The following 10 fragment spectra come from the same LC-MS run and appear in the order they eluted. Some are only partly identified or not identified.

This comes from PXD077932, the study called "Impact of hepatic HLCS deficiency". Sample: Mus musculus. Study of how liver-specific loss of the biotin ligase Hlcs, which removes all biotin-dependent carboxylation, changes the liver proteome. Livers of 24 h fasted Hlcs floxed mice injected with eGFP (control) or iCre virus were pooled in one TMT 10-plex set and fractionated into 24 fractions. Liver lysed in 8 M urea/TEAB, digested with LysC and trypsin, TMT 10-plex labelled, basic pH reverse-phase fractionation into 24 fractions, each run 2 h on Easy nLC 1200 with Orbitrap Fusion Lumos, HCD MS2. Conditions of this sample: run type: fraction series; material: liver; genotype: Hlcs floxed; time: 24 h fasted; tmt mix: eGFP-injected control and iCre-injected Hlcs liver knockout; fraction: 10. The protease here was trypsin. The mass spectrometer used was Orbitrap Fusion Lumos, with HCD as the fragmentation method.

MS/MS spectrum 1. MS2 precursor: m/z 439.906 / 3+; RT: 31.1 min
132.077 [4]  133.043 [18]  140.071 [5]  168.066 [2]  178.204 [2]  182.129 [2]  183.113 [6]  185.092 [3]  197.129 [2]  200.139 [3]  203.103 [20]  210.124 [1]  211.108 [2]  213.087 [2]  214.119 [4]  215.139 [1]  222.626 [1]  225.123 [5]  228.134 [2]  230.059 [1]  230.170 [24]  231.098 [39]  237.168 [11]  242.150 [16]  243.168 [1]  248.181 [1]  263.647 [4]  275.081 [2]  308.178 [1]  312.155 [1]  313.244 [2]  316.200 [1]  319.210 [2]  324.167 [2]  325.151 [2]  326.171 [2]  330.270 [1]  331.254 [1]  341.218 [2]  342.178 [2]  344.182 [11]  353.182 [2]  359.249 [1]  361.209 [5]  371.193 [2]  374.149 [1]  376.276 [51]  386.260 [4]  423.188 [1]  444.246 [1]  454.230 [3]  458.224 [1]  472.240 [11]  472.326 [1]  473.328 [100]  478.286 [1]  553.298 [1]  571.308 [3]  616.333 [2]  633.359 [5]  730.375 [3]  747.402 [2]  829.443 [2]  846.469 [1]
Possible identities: {"TEIQVNC[Carbamidomethyl]PK[TMT6plex]": "high"}
Peak annotations: 133.04 is imm C(cam) | 200.14 is internal QV-CO | 203.10 is a2 | 213.09 is b2-H2O | 214.12 is internal VN | 228.13 is internal QV | 230.17 is cleaved tag | 231.10 is b2 | 237.17 is y2^2+ | 242.15 is internal IQ | 275.08 is internal NC[Carbamidomethyl] | 326.17 is b3-H2O | 341.22 is internal IQV | 342.18 is internal QVN | 344.18 is b3 | 353.18 is internal EIQ-H2O | 359.25 is y1-NH3 | 371.19 is internal EIQ | 374.15 is internal VNC[Carbamidomethyl] | 376.28 is y1 | 444.25 is a4 | 454.23 is b4-H2O | 472.24 is b4 | 473.33 is y2 | 553.30 is b5-H2O | 571.31 is b5 | 616.33 is y3-NH3 | 633.36 is y3 | 730.38 is y4-NH3 | 747.40 is y4 | 829.44 is y5-NH3 | 846.47 is y5

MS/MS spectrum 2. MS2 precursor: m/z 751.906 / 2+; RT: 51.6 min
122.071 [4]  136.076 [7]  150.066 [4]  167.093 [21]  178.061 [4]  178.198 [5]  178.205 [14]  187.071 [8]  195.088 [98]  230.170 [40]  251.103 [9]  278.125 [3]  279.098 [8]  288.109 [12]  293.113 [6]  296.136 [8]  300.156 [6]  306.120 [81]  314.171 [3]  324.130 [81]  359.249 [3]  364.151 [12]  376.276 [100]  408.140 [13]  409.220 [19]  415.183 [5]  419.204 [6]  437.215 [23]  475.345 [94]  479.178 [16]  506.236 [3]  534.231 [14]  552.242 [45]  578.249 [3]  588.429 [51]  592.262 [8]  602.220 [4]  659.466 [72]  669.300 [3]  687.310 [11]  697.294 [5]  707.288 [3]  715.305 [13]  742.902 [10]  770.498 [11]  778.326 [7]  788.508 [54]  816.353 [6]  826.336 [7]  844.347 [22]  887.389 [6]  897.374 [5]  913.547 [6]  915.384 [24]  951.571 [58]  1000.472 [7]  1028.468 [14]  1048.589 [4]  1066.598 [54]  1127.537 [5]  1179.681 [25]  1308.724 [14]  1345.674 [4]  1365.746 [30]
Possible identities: {"HGEIDYEAIVK[TMT6plex]": "high"}
Peak annotations: 136.08 is imm Y | 167.09 is a2 | 187.07 is internal GE | 195.09 is b2 | 230.17 is cleaved tag | 251.10 is internal DY-CO | 279.10 is internal DY | 293.11 is internal YE | 296.14 is a3 | 300.16 is internal GEI | 306.12 is b3-H2O | 314.17 is internal EAI | 324.13 is b3 | 359.25 is y1-NH3 | 364.15 is internal YEA | 376.28 is y1 | 408.14 is internal DYE | 409.22 is a4 | 415.18 is internal GEID | 419.20 is b4-H2O | 437.22 is b4 | 475.35 is y2 | 479.18 is internal DYEA | 534.23 is b5-H2O | 552.24 is b5 | 588.43 is y3 | 659.47 is y4 | 687.31 is a6 | 697.29 is b6-H2O | 715.31 is b6 | 742.90 is precursor-H2O^2+ | 770.50 is y5-H2O | 788.51 is y5 | 816.35 is a7 | 826.34 is b7-H2O | 844.35 is b7 | 887.39 is a8 | 897.37 is b8-H2O | 915.38 is b8 | 951.57 is y6 | 1000.47 is a9 | 1028.47 is b9 | 1048.59 is y7-H2O | 1066.60 is y7 | 1127.54 is b10 | 1179.68 is y8 | 1308.72 is y9 | 1365.75 is y10

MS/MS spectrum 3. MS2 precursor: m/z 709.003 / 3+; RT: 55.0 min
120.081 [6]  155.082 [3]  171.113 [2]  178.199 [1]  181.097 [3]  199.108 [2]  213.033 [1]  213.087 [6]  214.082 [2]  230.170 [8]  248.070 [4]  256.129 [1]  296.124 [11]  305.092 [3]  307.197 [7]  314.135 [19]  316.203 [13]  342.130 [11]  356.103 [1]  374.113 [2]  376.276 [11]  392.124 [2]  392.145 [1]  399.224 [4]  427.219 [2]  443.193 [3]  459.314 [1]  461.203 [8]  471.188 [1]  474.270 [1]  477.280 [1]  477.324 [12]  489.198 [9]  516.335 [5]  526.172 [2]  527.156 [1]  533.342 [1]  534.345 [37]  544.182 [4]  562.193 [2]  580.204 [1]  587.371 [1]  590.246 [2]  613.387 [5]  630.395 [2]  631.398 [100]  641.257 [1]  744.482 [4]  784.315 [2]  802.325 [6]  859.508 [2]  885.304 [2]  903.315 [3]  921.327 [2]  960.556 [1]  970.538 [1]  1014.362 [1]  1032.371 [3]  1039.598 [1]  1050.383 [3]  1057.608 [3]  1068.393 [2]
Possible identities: {"SC[Carbamidomethyl]GSSTPDEFPTDIPGTK[TMT6plex]": "high"}
Peak annotations: 120.08 is imm F | 155.08 is internal PG | 171.11 is internal TP-CO | 181.10 is internal TP-H2O | 199.11 is internal TP | 213.09 is internal PD | 230.17 is cleaved tag | 248.07 is b2 | 256.13 is internal PGT | 296.12 is internal TPD-H2O | 305.09 is b3 | 307.20 is y4-H2O^2+ | 314.14 is internal TPD | 316.20 is y4^2+ | 342.13 is internal PDE | 374.11 is b4-H2O | 376.28 is y1 | 392.12 is b4 | 392.15 is internal DEF | 427.22 is internal PTDI | 459.31 is y2-H2O | 461.20 is internal FPTD | 477.32 is y2 | 489.20 is internal PDEF | 516.34 is y3-H2O | 534.35 is y3 | 562.19 is b6-H2O | 580.20 is b6 | 613.39 is y4-H2O | 631.40 is y4 | 744.48 is y5 | 859.51 is y6 | 903.32 is b9-H2O | 921.33 is b9 | 960.56 is y7 | 1039.60 is y8-H2O | 1050.38 is b10-H2O | 1057.61 is y8 | 1068.39 is b10

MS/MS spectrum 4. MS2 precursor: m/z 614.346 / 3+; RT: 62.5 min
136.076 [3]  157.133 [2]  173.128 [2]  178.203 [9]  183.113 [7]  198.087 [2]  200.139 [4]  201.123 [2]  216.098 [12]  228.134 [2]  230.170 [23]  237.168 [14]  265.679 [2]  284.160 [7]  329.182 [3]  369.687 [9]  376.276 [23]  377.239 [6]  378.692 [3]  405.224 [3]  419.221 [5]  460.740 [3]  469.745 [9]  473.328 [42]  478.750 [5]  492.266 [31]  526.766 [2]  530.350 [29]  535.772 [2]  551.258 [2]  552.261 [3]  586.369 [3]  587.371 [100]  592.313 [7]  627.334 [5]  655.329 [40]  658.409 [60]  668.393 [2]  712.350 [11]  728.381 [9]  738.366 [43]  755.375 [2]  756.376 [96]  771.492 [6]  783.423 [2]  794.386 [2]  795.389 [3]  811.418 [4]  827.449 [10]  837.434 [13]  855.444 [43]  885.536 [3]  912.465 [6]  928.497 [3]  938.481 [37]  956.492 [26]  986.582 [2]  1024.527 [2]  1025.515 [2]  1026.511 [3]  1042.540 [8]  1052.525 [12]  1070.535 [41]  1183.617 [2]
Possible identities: {"[TMT6plex]-FDYTVTNLAGGPK[TMT6plex]": "high"}
Peak annotations: 136.08 is imm Y | 173.13 is internal TV-CO | 183.11 is internal TV-H2O | 198.09 is internal TN-H2O | 200.14 is internal NL-CO | 201.12 is internal TV | 216.10 is internal TN | 228.13 is internal NL | 230.17 is cleaved tag | 237.17 is y2^2+ | 265.68 is y3^2+ | 329.18 is internal TNL | 376.28 is y1 | 377.24 is b1 | 473.33 is y2 | 492.27 is b2 | 530.35 is y3 | 587.37 is y4 | 627.33 is a3 | 655.33 is b3 | 658.41 is y5 | 728.38 is a4 | 738.37 is b4-H2O | 756.38 is b4 | 771.49 is y6 | 827.45 is a5 | 837.43 is b5-H2O | 855.44 is b5 | 885.54 is y7 | 928.50 is a6 | 938.48 is b6-H2O | 956.49 is b6 | 986.58 is y8 | 1042.54 is a7 | 1052.53 is b7-H2O | 1070.54 is b7 | 1183.62 is b8

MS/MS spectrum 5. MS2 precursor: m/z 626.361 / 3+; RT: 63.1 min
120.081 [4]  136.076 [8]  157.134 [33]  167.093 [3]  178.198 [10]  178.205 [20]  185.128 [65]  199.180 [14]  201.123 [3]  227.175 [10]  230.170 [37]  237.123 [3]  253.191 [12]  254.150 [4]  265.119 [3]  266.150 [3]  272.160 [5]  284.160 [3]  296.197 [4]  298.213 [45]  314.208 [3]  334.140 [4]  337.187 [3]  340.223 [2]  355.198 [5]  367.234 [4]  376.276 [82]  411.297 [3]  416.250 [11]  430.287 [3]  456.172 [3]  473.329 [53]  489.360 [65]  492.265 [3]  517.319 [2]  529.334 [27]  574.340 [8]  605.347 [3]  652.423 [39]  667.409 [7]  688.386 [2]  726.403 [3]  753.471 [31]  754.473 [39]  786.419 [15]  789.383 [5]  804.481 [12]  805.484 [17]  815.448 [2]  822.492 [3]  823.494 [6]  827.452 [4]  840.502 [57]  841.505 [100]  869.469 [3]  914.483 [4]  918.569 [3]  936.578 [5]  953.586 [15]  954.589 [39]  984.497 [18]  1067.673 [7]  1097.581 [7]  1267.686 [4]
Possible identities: {"[TMT6plex]-WLPQN[Deamidated]DLLGHPK[TMT6plex]": "fairly high", "[TMT6plex]-WLPQ[Deamidated]NDLLGHPK[TMT6plex]": "very low", "[TMT6plex]-WIPQ[Deamidated]NDLLGHPK[TMT6plex]": "very low"}
Peak annotations (best match): 230.17 is cleaved tag | 376.28 is y1 | 416.25 is b1 | 456.17 is internal PQN[Deamidated]D | 473.33 is y2 | 529.33 is b2 | 667.41 is y4 | 869.47 is b5 | 984.50 is b6 | 1097.58 is b7 | 1267.69 is b9

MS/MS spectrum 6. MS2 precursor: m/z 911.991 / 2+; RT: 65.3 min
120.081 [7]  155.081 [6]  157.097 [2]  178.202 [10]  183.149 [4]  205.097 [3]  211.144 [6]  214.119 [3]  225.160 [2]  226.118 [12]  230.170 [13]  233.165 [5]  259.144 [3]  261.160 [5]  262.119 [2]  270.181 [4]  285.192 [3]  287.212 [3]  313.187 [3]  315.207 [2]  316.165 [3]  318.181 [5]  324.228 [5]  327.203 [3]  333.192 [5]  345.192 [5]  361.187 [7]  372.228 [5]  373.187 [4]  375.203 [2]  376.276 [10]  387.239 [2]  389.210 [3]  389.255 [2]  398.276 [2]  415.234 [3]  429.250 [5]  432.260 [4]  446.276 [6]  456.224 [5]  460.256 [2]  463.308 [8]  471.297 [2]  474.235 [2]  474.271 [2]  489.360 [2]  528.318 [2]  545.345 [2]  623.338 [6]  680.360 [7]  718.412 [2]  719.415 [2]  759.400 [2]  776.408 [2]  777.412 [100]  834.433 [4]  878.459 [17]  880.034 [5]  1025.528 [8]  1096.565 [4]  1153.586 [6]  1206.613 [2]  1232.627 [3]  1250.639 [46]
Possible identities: {"GVLFGVPGAFTPGC[Carbamidomethyl]SK[TMT6plex]": "high"}
Peak annotations: 120.08 is imm F | 155.08 is internal PG | 157.10 is b2 | 205.10 is internal FG | 226.12 is internal PGA | 230.17 is cleaved tag | 233.17 is internal LF-CO | 261.16 is internal LF | 270.18 is b3 | 318.18 is internal LFG | 373.19 is internal PGAF | 376.28 is y1 | 446.28 is y2-NH3 | 463.31 is y2 | 474.24 is internal PGAFT | 474.27 is b5 | 623.34 is y3 | 680.36 is y4 | 759.40 is y5-H2O | 777.41 is y5 | 878.46 is y6 | 1025.53 is y7 | 1096.57 is y8 | 1153.59 is y9 | 1232.63 is y10-H2O | 1250.64 is y10

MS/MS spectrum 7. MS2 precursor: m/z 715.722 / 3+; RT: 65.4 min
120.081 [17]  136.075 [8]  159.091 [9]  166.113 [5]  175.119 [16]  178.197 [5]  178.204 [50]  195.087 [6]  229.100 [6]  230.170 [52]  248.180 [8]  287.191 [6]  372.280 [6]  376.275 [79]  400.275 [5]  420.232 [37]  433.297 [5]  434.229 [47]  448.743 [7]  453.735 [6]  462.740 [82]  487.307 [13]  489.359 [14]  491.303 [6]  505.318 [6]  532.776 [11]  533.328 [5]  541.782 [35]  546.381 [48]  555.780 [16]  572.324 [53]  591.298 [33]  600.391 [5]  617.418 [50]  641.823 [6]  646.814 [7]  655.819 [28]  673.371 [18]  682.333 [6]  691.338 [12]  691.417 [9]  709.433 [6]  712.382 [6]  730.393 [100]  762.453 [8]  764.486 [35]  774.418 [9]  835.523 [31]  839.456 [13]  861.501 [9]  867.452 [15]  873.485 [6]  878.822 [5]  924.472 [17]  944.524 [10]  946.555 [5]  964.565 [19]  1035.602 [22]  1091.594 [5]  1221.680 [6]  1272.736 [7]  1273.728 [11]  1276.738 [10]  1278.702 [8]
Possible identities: {"[TMT6plex]-GLGDTGHGWAEAFAGIK[TMT6plex]": "high"}
Peak annotations: 120.08 is imm F | 159.09 is imm W | 195.09 is internal GH | 230.17 is cleaved tag | 287.19 is b1 | 372.28 is a2 | 376.28 is y1 | 400.28 is b2 | 434.23 is b7^2+ | 453.74 is b8-H2O^2+ | 462.74 is b8^2+ | 489.36 is y2 | 546.38 is y3 | 555.78 is b9^2+ | 572.32 is b4 | 591.30 is b10^2+ | 600.39 is y4-NH3 | 617.42 is y4 | 646.81 is b11-H2O^2+ | 655.82 is b11^2+ | 673.37 is b5 | 682.33 is b12-H2O^2+ | 691.34 is b12^2+ | 712.38 is b6-H2O | 730.39 is b6 | 764.49 is y5 | 835.52 is y6 | 839.46 is a7 | 867.45 is b7 | 924.47 is b8 | 946.56 is y7-H2O | 964.57 is y7 | 1035.60 is y8 | 1221.68 is y9 | 1278.70 is y10

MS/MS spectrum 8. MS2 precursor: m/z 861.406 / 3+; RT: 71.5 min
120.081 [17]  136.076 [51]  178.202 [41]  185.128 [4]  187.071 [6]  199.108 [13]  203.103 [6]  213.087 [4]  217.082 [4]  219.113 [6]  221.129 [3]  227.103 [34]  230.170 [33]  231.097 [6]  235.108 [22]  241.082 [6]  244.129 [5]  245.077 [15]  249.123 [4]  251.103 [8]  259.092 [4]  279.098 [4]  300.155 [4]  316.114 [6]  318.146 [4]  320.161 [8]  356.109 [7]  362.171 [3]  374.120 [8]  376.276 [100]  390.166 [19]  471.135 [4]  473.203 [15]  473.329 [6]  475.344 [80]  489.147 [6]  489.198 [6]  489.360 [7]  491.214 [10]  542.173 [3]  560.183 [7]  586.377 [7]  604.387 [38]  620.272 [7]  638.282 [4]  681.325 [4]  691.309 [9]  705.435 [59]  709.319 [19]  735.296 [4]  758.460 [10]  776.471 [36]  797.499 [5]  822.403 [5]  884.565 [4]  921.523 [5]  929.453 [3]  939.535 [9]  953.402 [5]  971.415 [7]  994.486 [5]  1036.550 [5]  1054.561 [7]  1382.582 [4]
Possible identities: {"DFPEYTFAIADEEDYATEVK[TMT6plex]": "fairly high"}
Peak annotations: 120.08 is imm F | 136.08 is imm Y | 185.13 is internal AI | 187.07 is internal AD | 199.11 is internal PE-CO | 203.10 is internal TE-CO | 213.09 is internal TE-H2O | 217.08 is internal DE-CO | 219.11 is internal FA | 221.13 is internal TF-CO | 227.10 is internal PE | 230.17 is cleaved tag | 231.10 is internal TE | 235.11 is a2 | 241.08 is internal EE-H2O | 245.08 is internal DE | 249.12 is internal TF | 251.10 is internal DY-CO | 259.09 is internal EE | 279.10 is internal DY | 300.16 is internal IAD | 316.11 is internal ADE | 320.16 is internal TFA | 356.11 is internal DEE-H2O | 374.12 is internal DEE | 376.28 is y1 | 390.17 is internal PEY | 475.34 is y2 | 489.15 is internal DEED | 489.20 is b4 | 491.21 is internal PEYT | 586.38 is y3-H2O | 604.39 is y3 | 638.28 is internal PEYTF | 705.44 is y4 | 709.32 is internal PEYTFA | 735.30 is b6-H2O | 758.46 is y5-H2O | 776.47 is y5 | 921.52 is y6-H2O | 939.54 is y6 | 953.40 is b8-H2O | 971.42 is b8 | 1036.55 is y7-H2O | 1054.56 is y7

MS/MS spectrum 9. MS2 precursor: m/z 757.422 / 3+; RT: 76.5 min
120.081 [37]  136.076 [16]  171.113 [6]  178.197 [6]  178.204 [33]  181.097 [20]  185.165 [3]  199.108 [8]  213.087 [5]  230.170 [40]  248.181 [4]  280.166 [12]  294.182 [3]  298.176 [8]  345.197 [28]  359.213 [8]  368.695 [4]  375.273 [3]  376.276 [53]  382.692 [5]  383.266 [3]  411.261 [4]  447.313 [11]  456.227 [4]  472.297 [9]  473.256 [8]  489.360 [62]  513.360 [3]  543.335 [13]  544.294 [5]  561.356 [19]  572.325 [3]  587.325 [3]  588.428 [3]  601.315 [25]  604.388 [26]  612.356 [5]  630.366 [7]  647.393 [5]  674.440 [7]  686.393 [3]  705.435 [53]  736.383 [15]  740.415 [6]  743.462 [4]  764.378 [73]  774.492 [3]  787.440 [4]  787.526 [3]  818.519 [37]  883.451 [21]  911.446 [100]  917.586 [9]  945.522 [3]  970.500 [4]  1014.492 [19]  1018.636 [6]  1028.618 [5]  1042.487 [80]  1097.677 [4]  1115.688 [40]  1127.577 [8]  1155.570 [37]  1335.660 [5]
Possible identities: {"[TMT6plex]-N[Deamidated]QAGYFMLPTVITDIK[TMT6plex]": "high"}
Peak annotations: 120.08 is imm F | 136.08 is imm Y | 171.11 is internal PT-CO | 181.10 is internal PT-H2O | 199.11 is internal PT | 230.17 is cleaved tag | 280.17 is internal PTV-H2O | 294.18 is y3-NH3^2+ | 298.18 is internal PTV | 345.20 is b1 | 376.28 is y1 | 411.26 is internal LPTV | 456.23 is b2-NH3 | 473.26 is b2 | 489.36 is y2 | 544.29 is b3 | 601.32 is b4 | 604.39 is y3 | 705.44 is y4 | 736.38 is a5 | 764.38 is b5 | 818.52 is y5 | 883.45 is a6 | 911.45 is b6 | 917.59 is y6 | 1014.49 is a7 | 1018.64 is y7 | 1042.49 is b7 | 1097.68 is y8-H2O | 1115.69 is y8 | 1127.58 is a8 | 1155.57 is b8 | 1335.66 is b10-H2O

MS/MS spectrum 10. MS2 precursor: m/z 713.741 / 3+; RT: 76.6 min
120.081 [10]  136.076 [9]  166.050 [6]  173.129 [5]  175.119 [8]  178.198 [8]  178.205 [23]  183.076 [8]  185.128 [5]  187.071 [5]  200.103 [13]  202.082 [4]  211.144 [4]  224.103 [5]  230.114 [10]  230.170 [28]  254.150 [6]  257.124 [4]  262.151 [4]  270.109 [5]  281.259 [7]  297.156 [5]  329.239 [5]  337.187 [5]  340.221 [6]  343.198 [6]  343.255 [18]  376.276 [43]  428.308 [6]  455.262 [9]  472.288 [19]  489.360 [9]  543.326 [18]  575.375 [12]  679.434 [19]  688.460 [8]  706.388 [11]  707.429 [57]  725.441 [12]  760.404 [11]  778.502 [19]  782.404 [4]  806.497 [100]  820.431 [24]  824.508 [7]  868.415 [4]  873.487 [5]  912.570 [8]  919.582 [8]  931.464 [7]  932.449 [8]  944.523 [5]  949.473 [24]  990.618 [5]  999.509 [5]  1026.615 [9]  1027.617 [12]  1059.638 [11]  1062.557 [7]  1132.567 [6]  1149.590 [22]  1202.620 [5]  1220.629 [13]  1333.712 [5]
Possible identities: {"[TMT6plex]-LPN[Ammonia-loss]GLVIASLENYAPLSR": "medium"}
Peak annotations: 136.08 is imm Y | 175.12 is y1 | 185.13 is internal IA | 211.14 is internal PL | 230.17 is cleaved tag | 262.15 is y2 | 343.26 is b1 | 455.26 is y4-NH3 | 472.29 is y4 | 543.33 is y5 | 679.43 is a5 | 706.39 is y6 | 707.43 is b5 | 778.50 is a6 | 806.50 is b6 | 820.43 is y7 | 919.58 is b7 | 931.46 is y8-H2O | 932.45 is y8-NH3 | 949.47 is y8 | 990.62 is b8 | 1059.64 is b9-H2O | 1062.56 is y9 | 1132.57 is y10-NH3 | 1149.59 is y10 | 1202.62 is y11-H2O | 1220.63 is y11 | 1333.71 is y12